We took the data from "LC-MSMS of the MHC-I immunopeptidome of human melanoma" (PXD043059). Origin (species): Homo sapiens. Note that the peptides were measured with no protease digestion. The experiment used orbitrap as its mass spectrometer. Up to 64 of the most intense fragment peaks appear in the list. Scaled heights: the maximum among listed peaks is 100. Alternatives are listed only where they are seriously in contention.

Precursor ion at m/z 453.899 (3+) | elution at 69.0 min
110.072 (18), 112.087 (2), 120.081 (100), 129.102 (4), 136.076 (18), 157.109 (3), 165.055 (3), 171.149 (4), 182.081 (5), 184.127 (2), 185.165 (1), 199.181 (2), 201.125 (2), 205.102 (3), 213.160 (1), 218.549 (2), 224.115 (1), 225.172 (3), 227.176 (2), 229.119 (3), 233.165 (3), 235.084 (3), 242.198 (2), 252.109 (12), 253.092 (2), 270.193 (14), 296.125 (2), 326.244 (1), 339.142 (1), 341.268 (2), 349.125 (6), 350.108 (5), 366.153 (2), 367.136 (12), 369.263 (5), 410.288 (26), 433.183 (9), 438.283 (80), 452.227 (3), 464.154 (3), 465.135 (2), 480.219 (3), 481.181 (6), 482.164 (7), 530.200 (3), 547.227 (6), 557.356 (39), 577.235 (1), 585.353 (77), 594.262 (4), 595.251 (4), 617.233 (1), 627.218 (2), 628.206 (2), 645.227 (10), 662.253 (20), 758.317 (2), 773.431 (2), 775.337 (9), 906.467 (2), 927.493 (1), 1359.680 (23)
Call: RLPAFLDNHNY, probability 0.99
Modified residues: none
Calculated mass: 1358.6731 Da
Matched intensity: 85%
Cleavages seen: 9 of 10
Protein: Ubiquitin carboxyl-terminal hydrolase BAP1 (BAP1, Q92560)
Location: 356-366
Protein's organism: Homo sapiens
Observed mass: 1358.675 Da
Order not fixed by the main ion series: R1-L2
Interpreted peaks:
120.08  F immonium
438.28  b(4)
585.35  b(5)
557.36  a(5)
410.29  a(4)
1359.68  precursor
662.25  y(5)
136.08  Y immonium
110.07  H immonium
270.19  b(2)
367.14  internal-DNH
252.11  internal-NH
645.23  y(5)-NH3
775.34  y(6)
433.18  y(3)
481.18  internal-DNHN
547.23  y(4)
182.08  y(1)
530.20  y(4)-NH3
480.22  internal-LDNH
229.12  internal-LD
242.20  a(2)
758.32  y(6)-NH3
296.13  y(2)
366.15  internal-NHN
184.13  b(3)++
201.13  internal-LD-CO
112.09  R-NH3 immonium
224.12  internal-NH-CO